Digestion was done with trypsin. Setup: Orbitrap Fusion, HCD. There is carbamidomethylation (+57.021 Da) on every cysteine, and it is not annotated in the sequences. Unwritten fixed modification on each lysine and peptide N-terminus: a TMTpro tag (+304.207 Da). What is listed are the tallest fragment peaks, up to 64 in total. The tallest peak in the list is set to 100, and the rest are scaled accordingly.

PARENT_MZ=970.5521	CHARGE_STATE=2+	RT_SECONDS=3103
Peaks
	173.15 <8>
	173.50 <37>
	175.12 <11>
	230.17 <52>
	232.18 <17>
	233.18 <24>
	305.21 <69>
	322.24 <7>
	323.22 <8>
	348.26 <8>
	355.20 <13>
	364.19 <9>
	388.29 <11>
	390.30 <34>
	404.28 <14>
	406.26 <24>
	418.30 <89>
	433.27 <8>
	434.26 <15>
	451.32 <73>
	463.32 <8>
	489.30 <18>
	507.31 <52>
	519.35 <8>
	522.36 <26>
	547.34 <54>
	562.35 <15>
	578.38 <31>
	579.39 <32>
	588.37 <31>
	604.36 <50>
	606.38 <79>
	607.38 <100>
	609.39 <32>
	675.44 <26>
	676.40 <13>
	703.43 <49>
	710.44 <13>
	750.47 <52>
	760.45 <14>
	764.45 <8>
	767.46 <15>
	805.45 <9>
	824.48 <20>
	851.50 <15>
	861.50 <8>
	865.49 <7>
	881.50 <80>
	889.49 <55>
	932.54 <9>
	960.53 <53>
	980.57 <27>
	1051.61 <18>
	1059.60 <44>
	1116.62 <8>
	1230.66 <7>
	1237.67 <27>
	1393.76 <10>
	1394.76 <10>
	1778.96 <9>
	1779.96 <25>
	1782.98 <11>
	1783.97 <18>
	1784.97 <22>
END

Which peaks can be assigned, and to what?
451.32 → y1
522.36 → y2
609.39 → y3
710.44 → y4
767.46 → y5
824.48 → y6
881.50 → y7
980.57 → y8
1051.61 → y9
1237.67 → y11
1393.76 → y13
418.30 → b1
547.34 → b2
604.36 → b3
703.43 → b4
760.45 → b5
889.49 → b6
960.53 → b7
1059.60 → b8
1116.62 → b9
1230.66 → b11
390.30 → a1
519.35 → a2
675.44 → a4
861.50 → a6
932.54 → a7
305.21 → whole tag
1394.76 → y13 isotope

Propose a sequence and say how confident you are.
LEGVGEAVGGGTSAK (secure, 99%)

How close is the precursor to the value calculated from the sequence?
We calculate m/z 970.5509, so the error is +1.3 ppm.